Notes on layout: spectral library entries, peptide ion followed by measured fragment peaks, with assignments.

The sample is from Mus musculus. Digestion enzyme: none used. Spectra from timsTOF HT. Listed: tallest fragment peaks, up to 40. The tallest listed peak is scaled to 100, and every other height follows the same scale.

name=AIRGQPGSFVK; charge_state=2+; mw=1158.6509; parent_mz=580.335
1. Mz 246.181, rel 15, id y2
2. Mz 340.693, rel 21, id b7 2+
3. Mz 343.177, rel 10
4. Mz 354.706, rel 11
5. Mz 375.201, rel 9, id b8-H2O 2+
6. Mz 384.209, rel 29, id b8 2+
7. Mz 389.177, rel 8, id internal PGSF
8. Mz 391.714, rel 8
9. Mz 399.716, rel 9
10. Mz 413.730, rel 10
11. Mz 435.242, rel 8
12. Mz 443.753, rel 14
13. Mz 448.743, rel 16, id b9-H2O 2+
14. Mz 457.742, rel 14, id b9 2+
15. Mz 464.231, rel 10
16. Mz 480.276, rel 9, id y4
17. Mz 492.278, rel 9
18. Mz 507.057, rel 9
19. Mz 520.311, rel 12
20. Mz 526.307, rel 57, id b5
21. Mz 566.548, rel 11
22. Mz 568.787, rel 14
23. Mz 571.290, rel 15
24. Mz 571.325, rel 19, id precursor-H2O 2+
25. Mz 571.796, rel 47
26. Mz 572.310, rel 9
27. Mz 572.337, rel 8
28. Mz 680.390, rel 8, id b7
29. Mz 749.400, rel 18, id b8-H2O
30. Mz 761.939, rel 8
31. Mz 767.415, rel 62, id b8
32. Mz 768.428, rel 13
33. Mz 886.490, rel 54, id a9
34. Mz 914.482, rel 100, id b9
35. Mz 958.515, rel 9, id y9-NH3
36. Mz 975.536, rel 9, id y9
37. Mz 985.545, rel 13
38. Mz 985.574, rel 15
39. Mz 986.561, rel 9
40. Mz 1013.544, rel 23, id b10
END
Assignment confidence: near certain, 99%

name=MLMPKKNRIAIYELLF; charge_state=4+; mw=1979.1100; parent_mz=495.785
1. Mz 217.135, rel 9, id a2
2. Mz 245.128, rel 7, id b2
3. Mz 279.168, rel 5, id y2
4. Mz 376.173, rel 5, id b3
5. Mz 461.305, rel 7
6. Mz 465.581, rel 5
7. Mz 477.949, rel 5
8. Mz 478.617, rel 6
9. Mz 526.826, rel 9
10. Mz 530.299, rel 6, id b13 3+
11. Mz 542.836, rel 9
12. Mz 558.827, rel 5
13. Mz 578.344, rel 4
14. Mz 583.368, rel 4
15. Mz 583.868, rel 5
16. Mz 592.343, rel 7, id b10 2+
17. Mz 592.844, rel 10, id b10 2+ isotope
18. Mz 593.358, rel 6
19. Mz 607.358, rel 32
20. Mz 608.350, rel 6
21. Mz 634.889, rel 4
22. Mz 648.888, rel 25, id b11 2+
23. Mz 663.899, rel 12
24. Mz 664.901, rel 14
25. Mz 672.877, rel 19
26. Mz 673.379, rel 19
27. Mz 715.923, rel 8
28. Mz 716.427, rel 9
29. Mz 729.417, rel 14, id b6
30. Mz 730.416, rel 22, id b12 2+
31. Mz 730.430, rel 14
32. Mz 730.922, rel 28, id b12 2+ isotope
33. Mz 780.943, rel 12
34. Mz 794.940, rel 100, id b13 2+
35. Mz 837.484, rel 14
36. Mz 851.483, rel 25, id b14 2+
37. Mz 921.605, rel 4
38. Mz 988.555, rel 6
39. Mz 1116.648, rel 4
40. Mz 1213.702, rel 8
END
Assignment confidence: near certain, 99%